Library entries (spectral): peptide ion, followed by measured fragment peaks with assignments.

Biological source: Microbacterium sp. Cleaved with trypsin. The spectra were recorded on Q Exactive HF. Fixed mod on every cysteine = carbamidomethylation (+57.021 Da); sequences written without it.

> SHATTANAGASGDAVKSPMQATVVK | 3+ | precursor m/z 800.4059
166.0612 44
167.0931 42
179.0932 52
186.0876 16 int AN
195.0882 68
197.1035 128 a2
207.0880 49 b2-18
208.0717 140
209.1040 35 int HA
225.0983 999 b2
228.1709 45 y2-18
243.1100 14 int NAG
246.1814 136 y2
256.1292 14
260.0877 19 int SGD
278.1251 73 b3-18
283.1403 12
296.1353 375 b3
338.1448 11
345.2513 37 y3
352.1606 11
357.1598 37 int PMQ
379.1728 33 b4-18
397.1838 74 b4
446.2955 39 y4
462.2120 19
480.2217 20 b5-18
498.2326 19 b5
511.2363 15
517.3337 21 y5
551.2573 51 b6-18
569.2723 34 b6
610.2982 13
643.3245 11
645.3963 13 y6
683.3125 42 b7
715.3694 12
727.3640 13
754.3442 70 b8
811.3750 35 b9
825.4390 12
843.4399 14
873.4882 141 y8
882.4073 55 b10
942.4965 14 y9-18
960.5200 204 y9
969.4332 11 b11
1053.0336 17
1088.0765 15 y23^2
1088.5994 155 y10
1090.6359 14
1141.5001 14 b13
1205.5815 16
1206.6001 14
1212.5278 51 b14
1311.5912 52 b15
1431.7611 12
1517.8096 37 y15
1518.8042 42 y15 isotope
1646.8596 17
Match confidence: confident, 99%

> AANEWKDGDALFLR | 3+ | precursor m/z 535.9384
115.0781 59
115.0869 999 a2
120.0810 479 F immonium
129.1025 973
130.0652 157
130.0860 40
132.0808 58
136.0758 321
141.0662 45
143.0820 476 b2
147.1129 43
149.0452 50
157.0598 53
157.1333 63
158.0595 60
158.0916 49 y1-17
159.0764 130 int DA-28
159.0916 600 W immonium
167.0545 61
170.0603 317
175.1190 657 y1
186.0873 134 int AN
187.0706 319 int DA
199.0713 51
201.1232 48
204.1364 120
216.0975 166 int NE-28
226.0811 120 int NE-18
233.1645 158 int LF-28
235.1443 45
239.0940 48
244.0923 344 int NE
257.1237 59 b3
261.1588 126 int LF
263.1398 48
270.1602 54
271.1754 54 y2-17
286.1393 182
288.1385 43
288.2026 321 y2
298.1542 259
299.0625 485
315.1810 169 int WK
332.1952 43 int ALF
404.1819 52
415.0353 211
430.1710 65 int NEW
435.2714 950 y3
451.1438 54
487.2123 59
519.2054 51
548.3543 354 y4
619.3927 285 y5
671.3743 62
672.3723 189
710.3344 41
734.4172 51 y6
785.4531 43
786.4584 54
791.4391 209 y7
802.3854 62
889.4510 48
906.4681 821 y8
1034.5640 200 y9
Match confidence: confident, 99%

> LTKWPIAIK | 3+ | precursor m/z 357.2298
74.0608 27 y1^2
84.0451 28
84.0814 244 K-17 immonium
86.0971 999 L/I immonium
91.0581 41
129.1026 599 y1-18
130.0654 131
130.0866 133 y1-17
147.1134 237 y1
157.1334 42 int IA-28
159.0773 46
159.0918 56 W immonium
171.0772 41
183.1498 37
185.1285 50 int IA
187.0726 31
187.1454 38 a2
213.1310 30
215.1393 36 b2
230.1504 92 int TK
282.1808 34 int PIA
325.2117 40
331.2345 101 y3
541.3736 134 y5
615.0280 32
709.4287 36
727.4531 93 y6
Match confidence: confident, 99%

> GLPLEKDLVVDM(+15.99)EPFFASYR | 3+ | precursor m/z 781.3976
171.1132 176 b2
175.1189 248 y1
182.0443 91
183.1493 187 int LP-28
211.1444 88 int LP
217.1333 223 int PF-28
245.1285 189 int PF
263.0691 191 int DM(+15.99)
277.0869 63 int M(+15.99)E
340.1855 76 int PLE
392.1104 56 int DM(+15.99)E
425.2151 107 y3
496.2544 229 y4
643.3203 307 y5
696.3900 76 int PLEKDL
790.3909 188 y6
795.4570 114
887.4409 999 y7
894.5274 72
965.5625 71 b9
1016.4751 198 y8
1064.6199 65 b10
Match confidence: confident, 99%